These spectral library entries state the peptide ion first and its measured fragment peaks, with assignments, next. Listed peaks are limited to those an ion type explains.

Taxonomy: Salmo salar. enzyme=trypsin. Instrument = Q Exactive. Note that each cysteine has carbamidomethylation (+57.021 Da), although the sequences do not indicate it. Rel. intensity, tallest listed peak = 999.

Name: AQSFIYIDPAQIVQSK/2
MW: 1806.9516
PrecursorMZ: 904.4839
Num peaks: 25
183.076 191 b2-NH3
200.103 485 b2
235.107 306 int. SF
269.124 409 b3-H2O
297.155 362 int. PAQ
348.191 297 int. SFI
362.203 149 y3
410.240 261 int. PAQI
416.192 230 b4-H2O
461.272 300 y4
509.309 169 int. PAQIV
519.292 49 a5
547.282 63 b5
574.356 179 y5
637.366 68 int. PAQIVQ
702.419 69 y6
853.484 67 y8-NH3
870.504 999 y8
968.506 56 y9-NH3
985.531 380 y9
1098.615 201 y10
1244.647 34 y11-NH3
1261.678 381 y11
1374.774 70 y12
1521.830 22 y13
Conf.: very strong

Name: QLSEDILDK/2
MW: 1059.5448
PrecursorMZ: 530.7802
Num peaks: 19
214.155 456 a2
244.130 325 y2-H2O
262.140 990 y2
311.173 103 b3-H2O
312.154 187 b3-NH3
332.109 754 int. SED
375.224 723 y3
440.213 101 b4-H2O
445.193 316 int. LSED
488.308 440 y4
555.242 999 b5-H2O
603.337 752 y5
668.328 411 b6-H2O
714.372 159 y6-H2O
732.378 213 y6
781.415 136 b7-H2O
819.409 883 y7
896.435 163 b8-H2O
932.503 47 y8
Conf.: very strong

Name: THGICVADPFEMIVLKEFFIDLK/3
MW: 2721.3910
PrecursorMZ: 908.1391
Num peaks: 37
167.093 257 int. HG-CO
195.088 546 int. HG
217.134 302 int. PF-CO
239.114 992 b2
242.186 230 y2-H2O
245.129 136 int. PF
260.197 514 y2
278.123 57 b3-H2O
296.135 560 b3
331.143 349 int. GIC
374.169 505 int. PFE
381.225 82 a4
409.218 232 b4
446.169 127 int. CVAD
476.219 91 b9^2
505.210 119 int. PFEM
551.237 63 b5-H2O
569.248 207 b5
614.277 306 b11^2
635.378 124 y5
668.312 213 b6
679.799 89 b12^2
739.353 232 b7
782.445 112 y6
836.376 92 b8-H2O
854.382 999 b8
893.479 207 y7-H2O
911.489 365 y7
935.019 117 y15^2
1039.573 269 y8
1098.505 78 b10
1152.662 384 y9
1227.550 353 b11
1251.734 374 y10
1358.602 134 b12
1364.831 92 y11
1365.825 108 y11 M+1
Conf.: very strong

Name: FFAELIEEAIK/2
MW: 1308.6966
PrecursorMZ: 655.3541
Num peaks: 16
243.133 125 int. EL
267.148 999 a2
295.143 391 b2
314.170 193 int. AEL
348.153 83 int. FAE
366.181 117 b3
427.255 64 int. AELI
443.212 172 int. IEEA
460.277 111 y4
485.258 43 int. ELIE
589.317 169 y5
702.401 246 y6
815.482 223 y7
944.530 152 y8
1015.562 421 y9
1162.632 34 y10
Conf.: very strong

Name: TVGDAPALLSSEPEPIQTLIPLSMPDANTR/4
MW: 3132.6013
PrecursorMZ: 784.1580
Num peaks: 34
169.097 40 int. AP
173.129 248 a2
183.149 185 int. PI-CO
201.123 142 b2
211.144 104 int. PI
213.087 277 int. PD
227.102 75 int. EP
258.144 58 b3
280.166 85 int. PLS-H2O
298.177 87 int. PLS
314.151 107 int. LSM-H2O
332.161 62 int. LSM
339.203 181 int. PIQ
395.267 59 int. PALL
426.200 58 b5-H2O
437.240 57 int. PEPI
444.209 46 b5
461.246 251 y4
551.270 108 y10^2
565.298 61 int. PEPIQ
576.277 64 y5
612.298 89 b7
666.343 50 int. PEPIQT
673.326 508 y6
707.375 126 b8-H2O
725.383 190 b8
804.362 96 y7
838.470 84 b9
891.399 286 y8
1004.489 86 y9
1083.526 41 y10-H2O
1101.535 999 y10
1214.619 123 y11
1428.747 40 y13
Conf.: very strong